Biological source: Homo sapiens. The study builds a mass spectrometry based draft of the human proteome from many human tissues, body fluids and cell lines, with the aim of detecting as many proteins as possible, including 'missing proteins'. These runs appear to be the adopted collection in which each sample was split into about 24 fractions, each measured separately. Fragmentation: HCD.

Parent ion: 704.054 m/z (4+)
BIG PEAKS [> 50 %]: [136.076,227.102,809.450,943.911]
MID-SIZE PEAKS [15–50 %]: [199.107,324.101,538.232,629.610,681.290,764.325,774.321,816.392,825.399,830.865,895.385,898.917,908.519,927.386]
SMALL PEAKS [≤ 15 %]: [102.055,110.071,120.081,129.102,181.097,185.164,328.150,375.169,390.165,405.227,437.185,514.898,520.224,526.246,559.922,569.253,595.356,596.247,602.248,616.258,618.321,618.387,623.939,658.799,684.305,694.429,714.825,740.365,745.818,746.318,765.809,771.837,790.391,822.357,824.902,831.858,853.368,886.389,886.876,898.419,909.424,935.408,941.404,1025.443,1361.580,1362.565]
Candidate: YC[Carbamidomethyl]LTPEYPELGEPAHN[Deamidated]HHAHNYY, fairly confident
Modified residues: carbamidomethylation on C2 and deamidation on N16 | Bond coverage: 12 of 22 | From protein: Calponin-1 (CNN1, P51911)
Identified fragments:
596.25	y4
941.40	y7 +HHA
1361.58	y11
681.29	y11^2+
745.82	y12^2+ +E
774.32	y13^2+ +G
830.87	y14^2+ +L
895.39	y15^2+ +E
943.91	y16^2+ +P
629.61	y16^3+
1025.44	y17^2+ +Y
324.10	b2 +YC[Carbamidomethyl]
437.19	b3 +L
538.23	b4 +T
764.33	b6 +PE
927.39	b7 +Y
765.81	y13-NH3^2+
822.36	y14-NH3^2+
886.39	y15-H2O^2+
886.88	y15-NH3^2+
935.41	y16-NH3^2+
520.22	b4-H2O
746.32	b6-H2O
181.10	int(TP-H2O)
199.11	int(TP)
227.10	int(PE)
328.15	int(TPE)
375.17	int(C[Carbamidomethyl]LT)
390.17	int(PEY)
526.25	int(PELGE)
616.26	int(PEYPE)
102.06	immonium E
110.07	immonium H
136.08	immonium Y